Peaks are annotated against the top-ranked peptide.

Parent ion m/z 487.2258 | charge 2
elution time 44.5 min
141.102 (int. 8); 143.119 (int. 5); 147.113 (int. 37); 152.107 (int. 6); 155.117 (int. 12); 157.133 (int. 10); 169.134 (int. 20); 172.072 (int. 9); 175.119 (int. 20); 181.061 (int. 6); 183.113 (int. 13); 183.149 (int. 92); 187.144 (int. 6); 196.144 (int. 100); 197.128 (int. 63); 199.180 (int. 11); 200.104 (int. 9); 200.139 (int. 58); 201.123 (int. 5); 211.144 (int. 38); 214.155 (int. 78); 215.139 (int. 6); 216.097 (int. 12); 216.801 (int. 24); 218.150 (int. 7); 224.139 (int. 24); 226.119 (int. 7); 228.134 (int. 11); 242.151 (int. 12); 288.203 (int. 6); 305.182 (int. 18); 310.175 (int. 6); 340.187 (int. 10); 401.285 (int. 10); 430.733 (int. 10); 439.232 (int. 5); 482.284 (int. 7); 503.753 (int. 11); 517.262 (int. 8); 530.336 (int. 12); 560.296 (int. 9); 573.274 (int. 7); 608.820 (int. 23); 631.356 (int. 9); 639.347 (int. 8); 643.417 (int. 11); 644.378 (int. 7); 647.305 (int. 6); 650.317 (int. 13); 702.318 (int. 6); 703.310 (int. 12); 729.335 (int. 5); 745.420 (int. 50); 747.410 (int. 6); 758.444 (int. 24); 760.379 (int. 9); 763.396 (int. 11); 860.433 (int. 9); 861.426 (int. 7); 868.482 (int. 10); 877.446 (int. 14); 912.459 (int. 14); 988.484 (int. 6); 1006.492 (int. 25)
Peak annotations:
- 147.11: y1 +K
- 310.18: y2 +Y
- 703.31: y5 +MDF
- 172.07: b2 +GN
- 439.23: y3-18
Matches:
  GNVMDFYK 90%
Mods: none; Elemental formula: C44H64N10O13S; Calculated monoisotopic mass: 972.4375 Da; Matched intensity: 6%; From protein: Glucocorticoid receptor (NR3C1, A0A3Q1M7I4); Species: Bos taurus; Observed mass: 972.437 Da; Order not fixed by the main ion series: G1-N2, M4-F6

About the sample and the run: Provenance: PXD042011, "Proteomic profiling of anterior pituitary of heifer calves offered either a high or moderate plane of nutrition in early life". Sample organism: Bos taurus. Digestion: trypsin. Acquired on Q Exactive HF with HCD.